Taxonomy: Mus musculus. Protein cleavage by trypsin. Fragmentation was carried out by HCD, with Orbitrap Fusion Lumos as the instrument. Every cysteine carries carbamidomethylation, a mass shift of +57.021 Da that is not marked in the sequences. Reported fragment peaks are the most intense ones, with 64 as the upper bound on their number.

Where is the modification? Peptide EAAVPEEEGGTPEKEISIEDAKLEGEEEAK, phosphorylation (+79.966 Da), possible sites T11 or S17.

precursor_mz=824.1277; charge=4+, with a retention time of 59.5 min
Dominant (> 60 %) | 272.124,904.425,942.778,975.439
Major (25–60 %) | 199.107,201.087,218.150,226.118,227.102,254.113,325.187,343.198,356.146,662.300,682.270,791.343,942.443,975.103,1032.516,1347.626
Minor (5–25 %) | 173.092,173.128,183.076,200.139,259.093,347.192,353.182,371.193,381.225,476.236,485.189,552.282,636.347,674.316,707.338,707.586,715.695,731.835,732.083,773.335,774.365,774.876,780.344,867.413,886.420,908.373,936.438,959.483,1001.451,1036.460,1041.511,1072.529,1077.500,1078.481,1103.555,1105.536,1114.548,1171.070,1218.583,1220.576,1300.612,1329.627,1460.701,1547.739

Site assignment: T11 (EAAVPEEEGGT[+79.9663]PEKEISIEDAKLEGEEEAK). A modification at T11 accounts for y17++ at 959.483, y19++ at 1072.529 and y14 at 1547.739, whereas one at S17 does not.

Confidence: 99%
Assigned peaks:
272.124  b3
975.439  y26+++ isotope
904.425  y8
201.087  b2
975.103  y26+++
227.102  internal-PE
791.343  y7
662.300  y6
254.113  b3-H2O
199.107  internal-PE-CO
356.146  internal-PEE
1347.626  y12
218.150  y2
343.198  a4
1032.516  y9
1072.529  y19++
1103.555  y10
173.092  a2
485.189  internal-PEEE
1547.739  y14
371.193  b4
552.282  y10++
1218.583  y11
183.076  b2-H2O
476.236  y4
886.420  y8-H2O
1460.701  y13
347.192  y3
1171.070  y22-H3PO4++
773.335  y7-H2O
959.483  y17++
674.316  y12++
200.139  y2-H2O
1329.627  y12-H2O
259.093  internal-EE
353.182  b4-H2O